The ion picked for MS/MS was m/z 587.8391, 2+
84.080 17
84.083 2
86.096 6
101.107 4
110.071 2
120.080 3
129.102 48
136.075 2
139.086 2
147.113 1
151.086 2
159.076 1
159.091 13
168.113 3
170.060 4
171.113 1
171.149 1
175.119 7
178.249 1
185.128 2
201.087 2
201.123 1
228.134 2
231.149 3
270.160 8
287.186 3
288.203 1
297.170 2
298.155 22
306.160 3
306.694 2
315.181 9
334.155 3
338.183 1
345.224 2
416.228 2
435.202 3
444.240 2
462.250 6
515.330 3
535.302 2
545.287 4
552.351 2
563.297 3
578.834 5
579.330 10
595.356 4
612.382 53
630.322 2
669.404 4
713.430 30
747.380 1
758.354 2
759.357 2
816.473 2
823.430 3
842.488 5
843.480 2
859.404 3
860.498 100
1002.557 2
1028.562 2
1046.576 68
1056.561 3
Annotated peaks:
84.080,imm K-NH3
86.096,imm L/I
101.107,a(1)+
120.080,imm F
159.091,imm W
171.113,GL internal
175.119,y(1)+
228.134,GLG internal
287.186,a(2)+
288.203,y(2)+
297.170,b(2)-H2O+
298.155,b(2)-NH3+
306.160,WF-CO internal
306.694,y(6)++
315.181,b(2)+
334.155,WF internal
345.224,y(3)+
435.202,WFT internal
444.240,b(8)++
462.250,b(3)+
515.330,y(5)+
535.302,a(4)+
545.287,b(4)-H2O+
563.297,b(4)+
578.834,p-H2O++
579.330,p-NH3++
595.356,y(6)-NH3+
612.382,y(6)+
713.430,y(7)+
842.488,y(8)-H2O+
860.498,y(8)+
1028.562,y(9)-H2O+
1046.576,y(9)+
Ranking:
1. KWFTPGLGLR (prob. 0.99)
Monoisotopic mass: 1173.6659 Da
Mass error: -1.9 ppm
Explained intensity: 78%
Backbone bonds with an ion: 8 of 9
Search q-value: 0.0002
Peptide ends: one end was not made by the enzyme
Order taken from the database: G6-L7

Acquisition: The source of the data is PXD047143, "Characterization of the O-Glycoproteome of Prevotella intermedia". The sample is from Prevotella intermedia ATCC 25611 = DSM 20706. Digestion of the proteins employed trypsin. Analysis was carried out on Orbitrap Fusion Lumos.